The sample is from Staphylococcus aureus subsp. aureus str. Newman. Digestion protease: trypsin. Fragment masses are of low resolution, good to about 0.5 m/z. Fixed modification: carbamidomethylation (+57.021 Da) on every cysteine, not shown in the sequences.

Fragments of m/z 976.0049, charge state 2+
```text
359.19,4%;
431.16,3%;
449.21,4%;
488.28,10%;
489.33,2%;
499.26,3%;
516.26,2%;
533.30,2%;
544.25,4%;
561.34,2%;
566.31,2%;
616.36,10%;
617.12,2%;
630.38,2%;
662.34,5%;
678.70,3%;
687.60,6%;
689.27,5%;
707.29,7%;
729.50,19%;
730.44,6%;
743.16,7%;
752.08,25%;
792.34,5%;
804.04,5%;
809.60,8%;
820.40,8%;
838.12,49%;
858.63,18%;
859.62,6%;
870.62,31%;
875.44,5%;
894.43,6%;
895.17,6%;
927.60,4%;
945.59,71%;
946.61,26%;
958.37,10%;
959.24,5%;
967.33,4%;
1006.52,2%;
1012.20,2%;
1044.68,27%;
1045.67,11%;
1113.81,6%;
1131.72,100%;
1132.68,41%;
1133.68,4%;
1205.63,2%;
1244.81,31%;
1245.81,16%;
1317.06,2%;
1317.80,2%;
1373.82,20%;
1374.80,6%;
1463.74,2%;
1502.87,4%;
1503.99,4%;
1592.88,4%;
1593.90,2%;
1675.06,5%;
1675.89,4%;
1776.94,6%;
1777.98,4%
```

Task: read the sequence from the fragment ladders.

Precursor record: m/z 976.0049 | charge 2+ | neutral mass 1949.995 Da.

Start at 19.018 (water plus a proton) and follow the y series from the C-terminus:
y ion 359.19: +340.17 = an unresolved gap
y ion 488.28: +129.09 = E
y ion 616.36: +128.08 = K/Q
y ion 729.50: +113.14 = L/I
y ion 858.63: +129.13 = E
y ion 945.59: +86.96 = S
y ion 1044.68: +99.09 = V
y ion 1131.72: +87.04 = S
y ion 1244.81: +113.09 = L/I
y ion 1373.82: +129.01 = E
y ion 1502.87: +129.05 = E
Mass difference, last y ion to MH+: 448.13 = an unresolved gap

b ions in order from the N-terminus, measured from a proton (1.007):
b ion 449.21: +448.20 = an unresolved gap
b ion 707.29: +258.08 = tentatively E + E
b ion 820.40: +113.11 = L/I
b ion 1006.52: +186.12 = a mass that would fit W, or A + D, or E + G, or S + V
b ion 1463.74: +457.22 = an unresolved gap
b ion 1592.88: +129.14 = E
b ion 1776.94: +184.06 = a mass that would fit A + L/I, or P + S
Whole peptide (MH+, less water) minus the last b ion: 156.05 = R

Together the steps give {448.20}EELSVSEL(K/Q)E{184.06}R, with each open stretch written as its mass. L stands for leucine or isoleucine, which have the same mass.

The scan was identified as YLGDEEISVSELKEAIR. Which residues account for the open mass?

The gap of 448.20 is YLGD, calculated 448.196.
The gap of 184.06 is AI, calculated 184.121.
Its calculated mass is 1949.995 Da, and the precursor gives 1949.995.

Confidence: confident, 99%
Fragment ions:
y10	1131.72
y8	945.59
y15²⁺	838.12
y10 M+1	1132.68
y11	1244.81
y9	1044.68
y8 M+1	946.61
y13²⁺	752.08
y12	1373.82
y6	729.50
y7	858.63
y11 M+1	1245.81
y9 M+1	1045.67
y4	488.28
y5	616.36
y14²⁺	809.60
b7	820.40
b6	707.29
y10-H2O	1113.81
y12 M+1	1374.80
y12²⁺	687.60
y16²⁺	894.43
y6 M+1	730.44
b16	1776.94
y7 M+1	859.62
b6-H2O	689.27
a7	792.34
b4	449.21
b14	1592.88
y3	359.19
b16 M+1	1777.98
y13 M+1	1503.99
y13	1502.87
y8-H2O	927.60
b4-H2O	431.16
y10²⁺	566.31
b13	1463.74
y4 M+1	489.33
b12-H2O	1317.80
b14 M+1	1593.90
b9	1006.52